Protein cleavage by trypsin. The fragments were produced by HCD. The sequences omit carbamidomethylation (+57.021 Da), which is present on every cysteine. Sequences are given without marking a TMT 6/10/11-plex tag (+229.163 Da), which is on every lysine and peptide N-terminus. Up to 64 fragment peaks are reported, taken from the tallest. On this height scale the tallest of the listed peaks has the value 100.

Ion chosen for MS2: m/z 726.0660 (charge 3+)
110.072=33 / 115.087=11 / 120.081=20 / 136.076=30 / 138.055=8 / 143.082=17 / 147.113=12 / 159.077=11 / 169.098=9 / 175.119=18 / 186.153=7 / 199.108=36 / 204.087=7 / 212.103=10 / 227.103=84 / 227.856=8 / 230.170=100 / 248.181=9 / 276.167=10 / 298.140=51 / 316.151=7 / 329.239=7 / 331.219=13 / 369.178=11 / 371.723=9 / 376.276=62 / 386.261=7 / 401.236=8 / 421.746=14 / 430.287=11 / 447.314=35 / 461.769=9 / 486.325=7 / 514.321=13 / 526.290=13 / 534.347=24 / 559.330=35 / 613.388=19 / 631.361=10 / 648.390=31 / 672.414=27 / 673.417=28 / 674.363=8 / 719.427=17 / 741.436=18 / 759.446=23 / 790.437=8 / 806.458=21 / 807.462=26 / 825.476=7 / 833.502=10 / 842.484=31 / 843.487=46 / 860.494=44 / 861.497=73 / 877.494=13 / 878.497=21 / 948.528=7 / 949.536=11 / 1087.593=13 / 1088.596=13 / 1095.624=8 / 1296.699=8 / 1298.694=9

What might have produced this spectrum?
TVELSTPEAAAASANSAK
P(correct): 99%

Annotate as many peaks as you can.
m/z 230.170: whole tag
m/z 376.276: y1
m/z 298.140: PEA internal
m/z 860.494: b6
m/z 447.314: y2
m/z 559.330: b3
m/z 648.390: y4
m/z 842.484: b6-H2O
m/z 672.414: b4
m/z 534.347: y3
m/z 759.446: b5
m/z 806.458: y6
m/z 741.436: b5-H2O
m/z 719.427: y5
m/z 331.219: b1
m/z 877.494: y7
m/z 1088.596: precursor++
m/z 369.178: PEAA internal
m/z 430.287: b2
m/z 631.361: y4-NH3
m/z 1298.694: y12-H2O
m/z 948.528: y8